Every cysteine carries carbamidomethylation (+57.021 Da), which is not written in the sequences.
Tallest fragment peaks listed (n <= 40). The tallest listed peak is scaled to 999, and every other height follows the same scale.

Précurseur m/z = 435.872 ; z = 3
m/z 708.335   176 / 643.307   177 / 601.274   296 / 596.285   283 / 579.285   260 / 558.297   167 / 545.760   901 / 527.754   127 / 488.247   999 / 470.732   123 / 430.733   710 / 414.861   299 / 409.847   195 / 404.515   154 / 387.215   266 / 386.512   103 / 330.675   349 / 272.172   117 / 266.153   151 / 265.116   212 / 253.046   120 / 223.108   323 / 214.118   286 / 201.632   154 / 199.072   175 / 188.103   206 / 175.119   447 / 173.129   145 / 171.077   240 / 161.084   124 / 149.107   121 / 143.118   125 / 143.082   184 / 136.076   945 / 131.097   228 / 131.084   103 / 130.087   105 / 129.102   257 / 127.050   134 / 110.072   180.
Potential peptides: {"NTDDSLEEARR": 0.99}
Protein match: Uncharacterized protein (LOC112277609, A0A2K1IDB4)
Interpreted peaks: 175.119 y1, 201.632 y3++, 266.153 y4++, 330.675 y5++, 387.215 y6++, 430.733 y7++, 488.247 y8++, 545.760 y9++, 596.285 y10++, 199.072 b2-NH3, 188.103 a2

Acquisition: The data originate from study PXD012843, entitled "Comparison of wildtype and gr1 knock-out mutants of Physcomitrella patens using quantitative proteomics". The specimen is from Physcomitrium patens. Experimental condition: material: protonema; treatment: high light; time: 1 h; mixed genotypes: wild type background (plastid roGFP2 sensor line) and gr1 knockout. Proteins were digested with trypsin. Measured on Q Exactive (HCD).